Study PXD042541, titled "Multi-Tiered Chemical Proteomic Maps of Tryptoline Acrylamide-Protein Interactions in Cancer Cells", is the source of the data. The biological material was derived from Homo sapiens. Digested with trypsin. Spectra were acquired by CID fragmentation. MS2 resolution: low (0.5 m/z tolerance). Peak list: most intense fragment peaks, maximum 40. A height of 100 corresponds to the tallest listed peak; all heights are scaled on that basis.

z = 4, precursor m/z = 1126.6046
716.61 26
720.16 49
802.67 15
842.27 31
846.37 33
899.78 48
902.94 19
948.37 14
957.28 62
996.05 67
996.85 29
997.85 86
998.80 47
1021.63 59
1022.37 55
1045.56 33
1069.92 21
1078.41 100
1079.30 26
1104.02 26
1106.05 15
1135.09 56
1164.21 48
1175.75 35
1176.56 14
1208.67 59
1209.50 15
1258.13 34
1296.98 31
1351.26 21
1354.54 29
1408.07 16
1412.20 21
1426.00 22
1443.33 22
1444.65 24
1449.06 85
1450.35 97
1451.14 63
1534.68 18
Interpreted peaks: y6+ = 716.61 | b7++ = 720.16 | y12++ = 802.67 | b9++ = 842.27 | b10++ = 899.78 | y22+++ or y14++ = 902.94 | b11++ = 957.28 | y16++ = 996.05 | y9+ = 997.85 | y9+ iso1 = 998.80 | b12++ = 1021.63 | y17++ = 1045.56 | b13++ = 1078.41 | b16++ = 1258.13
Sequence: [TMTpro]-K[TMTpro]VEETQDEDDDELIFVGEISSSK[TMTpro]PAISNILNR (confidence 90%)
Modified residues: a TMTpro tag on the N-terminus, a TMTpro tag on K1 and a TMTpro tag on K23
Elemental formula: C177[13C]21H323N43[15N]6O68
Monoisotopic mass: 4502.3850 Da
Intensity explained: 43%
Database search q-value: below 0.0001
Protein: Zinc finger protein 280C (ZNF280C, Q8ND82)
Residues: 33-64
Order not fixed by the main ion series: K1-D7, E8-D9, I14-F15, G17-S20, S21-K23, P24-I26, S27-R32